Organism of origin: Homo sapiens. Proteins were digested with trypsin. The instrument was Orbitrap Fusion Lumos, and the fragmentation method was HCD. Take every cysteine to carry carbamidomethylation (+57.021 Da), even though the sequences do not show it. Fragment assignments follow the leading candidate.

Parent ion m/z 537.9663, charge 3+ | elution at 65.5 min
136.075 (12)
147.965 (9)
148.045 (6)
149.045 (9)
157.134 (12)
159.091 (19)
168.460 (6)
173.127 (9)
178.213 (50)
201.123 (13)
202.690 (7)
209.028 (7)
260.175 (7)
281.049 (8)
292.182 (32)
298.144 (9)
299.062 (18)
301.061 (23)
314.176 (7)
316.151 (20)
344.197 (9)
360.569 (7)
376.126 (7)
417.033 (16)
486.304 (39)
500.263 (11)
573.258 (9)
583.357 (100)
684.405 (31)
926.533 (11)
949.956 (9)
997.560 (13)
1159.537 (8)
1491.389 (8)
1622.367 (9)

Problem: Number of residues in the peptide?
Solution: Residues: 13.

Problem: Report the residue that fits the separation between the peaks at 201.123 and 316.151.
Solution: The two peaks differ by 115.028; this matches aspartate (D), residue mass 115.027.

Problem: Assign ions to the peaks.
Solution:
486.304	y4
583.357	y5 +P
292.182	y5++
684.405	y6 +T
201.123	b2 +LS
316.151	b3 +D
298.144	b3-H2O
173.127	a2
500.263	int(WAK[+114.0429])
159.091	Imm-W

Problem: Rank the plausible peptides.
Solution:
  LSDIWAK[+114.0429]TPPITR, probability 99%